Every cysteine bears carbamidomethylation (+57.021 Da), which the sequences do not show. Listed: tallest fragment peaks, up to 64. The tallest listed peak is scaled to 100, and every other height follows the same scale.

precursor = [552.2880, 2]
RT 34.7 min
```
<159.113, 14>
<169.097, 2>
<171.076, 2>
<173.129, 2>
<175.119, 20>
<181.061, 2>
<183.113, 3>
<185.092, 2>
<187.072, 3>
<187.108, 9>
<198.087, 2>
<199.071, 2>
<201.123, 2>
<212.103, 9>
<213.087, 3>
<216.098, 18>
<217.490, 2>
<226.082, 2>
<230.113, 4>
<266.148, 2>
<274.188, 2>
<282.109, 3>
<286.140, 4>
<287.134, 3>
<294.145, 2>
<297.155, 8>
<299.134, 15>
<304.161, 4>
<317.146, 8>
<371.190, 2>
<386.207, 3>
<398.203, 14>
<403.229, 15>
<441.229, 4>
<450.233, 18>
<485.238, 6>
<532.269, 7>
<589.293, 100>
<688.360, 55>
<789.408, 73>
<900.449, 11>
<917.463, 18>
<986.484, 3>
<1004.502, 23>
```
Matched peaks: 175.119 = y(1) +R | 304.161 = y(2) +E | 403.229 = y(3) +V | 532.269 = y(4) +E | 589.293 = y(5) +G | 688.360 = y(6) +V | 789.408 = y(7) +T | 917.463 = y(8) +Q | 1004.502 = y(9) +S | 187.108 = b(2) +VS | 287.134 = y(2)-NH3 | 386.207 = y(3)-NH3 | 900.449 = y(8)-NH3 | 450.233 = y(8)-H2O++ | 986.484 = y(9)-H2O | 169.097 = b(2)-H2O | 297.155 = b(3)-H2O | 398.203 = b(4)-H2O | 159.113 = a(2) | 173.129 = TV-CO internal | 183.113 = TV-H2O internal | 187.072 = GE internal | 198.087 = SQ-H2O internal | 201.123 = TV internal | 212.103 = QT-H2O internal | 216.098 = SQ internal | 230.113 = QT internal | 286.140 = VGE internal | 299.134 = SQT-H2O internal | 317.146 = SQT internal
ID: VSQTVGEVER, 99%
Modified residues: none; Monoisotopic mass: 1102.5619 Da; Explained intensity: 93%; Bonds covered: 9 of 9; Source protein: Probable chemotaxis transducer (PA4520, Q9HVQ2); Order not fixed by the main ion series: none

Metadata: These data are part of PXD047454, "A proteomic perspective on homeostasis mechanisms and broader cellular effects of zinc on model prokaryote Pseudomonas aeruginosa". Sample origin: Pseudomonas aeruginosa PAO1. Sample details: material: cells; medium: M9 minimal medium; time: 16 h (mid-log phase). Digested with trypsin. The instrument used was Q Exactive.